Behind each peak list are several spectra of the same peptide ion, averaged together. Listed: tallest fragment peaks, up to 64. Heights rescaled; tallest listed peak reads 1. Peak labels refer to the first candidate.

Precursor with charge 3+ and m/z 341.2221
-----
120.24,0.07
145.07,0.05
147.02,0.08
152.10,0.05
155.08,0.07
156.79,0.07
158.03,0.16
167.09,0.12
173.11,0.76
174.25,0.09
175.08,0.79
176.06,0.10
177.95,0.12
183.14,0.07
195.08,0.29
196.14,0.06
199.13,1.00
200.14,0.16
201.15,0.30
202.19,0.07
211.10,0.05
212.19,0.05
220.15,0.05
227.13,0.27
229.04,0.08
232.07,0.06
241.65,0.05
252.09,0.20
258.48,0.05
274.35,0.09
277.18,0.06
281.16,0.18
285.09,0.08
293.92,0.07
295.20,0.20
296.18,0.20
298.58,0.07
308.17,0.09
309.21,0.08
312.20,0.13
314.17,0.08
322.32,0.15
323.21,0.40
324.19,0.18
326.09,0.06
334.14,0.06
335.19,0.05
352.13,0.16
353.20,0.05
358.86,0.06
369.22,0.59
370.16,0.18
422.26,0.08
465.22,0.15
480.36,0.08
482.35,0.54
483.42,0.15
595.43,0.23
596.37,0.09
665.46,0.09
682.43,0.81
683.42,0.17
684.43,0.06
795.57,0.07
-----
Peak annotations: 175.08: y1 +R, 312.20: y2 +H, 156.79: y2++, 369.22: y3 +G, 482.35: y4 +L, 241.65: y4++, 595.43: y5 +I, 682.43: y6 +S, 795.57: y7 +I, 227.13: b2 +LI, 295.20: y2-NH3, 322.32: b3-H2O, 199.13: a2 or y5+++, 370.16: y3 isotope, 483.42: y4 isotope, 596.37: y5 isotope, 683.42: y6 isotope
Candidate: LIISILGHR
Posterior probability: 99%
Mods: none
Formula: C47H84N14O11
Monoisotopic mass: 1020.6444 Da
Share of listed intensity explained: 49%
Bond coverage: 7 of 8

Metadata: Species: Zea mays. Method used for fragmentation: HCD. MS2 resolution: low (0.5 m/z tolerance).